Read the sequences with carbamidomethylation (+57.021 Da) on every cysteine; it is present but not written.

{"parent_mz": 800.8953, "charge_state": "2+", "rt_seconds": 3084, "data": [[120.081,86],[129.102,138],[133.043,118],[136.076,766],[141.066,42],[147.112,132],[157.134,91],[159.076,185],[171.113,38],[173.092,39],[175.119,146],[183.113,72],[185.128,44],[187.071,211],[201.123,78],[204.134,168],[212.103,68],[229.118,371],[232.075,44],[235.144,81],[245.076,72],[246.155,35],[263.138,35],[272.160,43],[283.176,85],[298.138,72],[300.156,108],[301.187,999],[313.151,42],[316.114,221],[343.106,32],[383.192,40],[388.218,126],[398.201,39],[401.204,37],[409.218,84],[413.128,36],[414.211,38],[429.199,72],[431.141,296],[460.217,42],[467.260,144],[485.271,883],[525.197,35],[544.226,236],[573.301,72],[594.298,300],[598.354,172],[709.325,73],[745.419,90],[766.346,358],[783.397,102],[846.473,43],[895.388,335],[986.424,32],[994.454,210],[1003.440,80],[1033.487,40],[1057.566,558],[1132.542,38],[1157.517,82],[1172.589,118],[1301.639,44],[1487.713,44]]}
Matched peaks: 147.11 (y1 +K), 204.13 (y2 +G), 301.19 (y3 +P), 388.22 (y4 +S), 485.27 (y5 +P), 598.35 (y6 +L), 745.42 (y7 +F), 846.47 (y8 +T), 1057.57 (y10 +PN), 1172.59 (y11 +D), 1301.64 (y12 +E), 1487.71 (y14 +N[+0.9840]A), 229.12 (b2 +IN[+0.9840]), 300.16 (b3 +A), 429.20 (b4 +E), 544.23 (b5 +D), 1003.44 (b9), 129.10 (y1-H2O), 283.18 (y3-H2O), 467.26 (y5-H2O), 986.42 (b9-NH3), 201.12 (a2), 272.16 (a3), 401.20 (a4), 159.08 (internal N[+0.9840]A-CO), 187.07 (internal N[+0.9840]A), 212.10 (internal PN), 245.08 (internal ED), 313.15 (internal PNT), 316.11 (internal N[+0.9840]AE), 431.14 (internal N[+0.9840]AED), 460.22 (internal PNTF), 573.30 (internal PNTFL), 120.08 (immonium F)
Peptide call: IN[+0.9840]AEDPNTFLPSPGK - 99%
Mods: deamidation on N2
Molecular formula: C71H109N17O25
Calculated mass: 1599.7781 Da
Precursor mass error: -1.3 ppm
Intensity explained: 64%
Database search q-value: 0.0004
Source protein: Biotin carboxylase (accC, Q8X9B6)
Location: 339-353
Protein's organism: Escherichia coli
Precursor neutral mass: 1599.776 Da

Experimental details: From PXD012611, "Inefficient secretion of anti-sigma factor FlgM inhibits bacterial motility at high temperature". Sample species: Escherichia coli. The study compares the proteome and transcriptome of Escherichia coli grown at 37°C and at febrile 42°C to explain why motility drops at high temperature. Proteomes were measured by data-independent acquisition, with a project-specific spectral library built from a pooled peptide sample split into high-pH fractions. SLS lysis with heat and sonication, reduction, alkylation, trypsin digestion, C18 cleanup; pooled peptides split into 6 high-pH fractions for library; nanoLC C18 on Q Exactive Plus, DDA top10 for library, DIA 19 windows for samples. Experimental condition: run type: fraction series; material: cells; pool: peptides of all growth temperatures (37°C and 42°C); extract: high pH reversed-phase peptide fraction. Digestion of the proteins employed trypsin.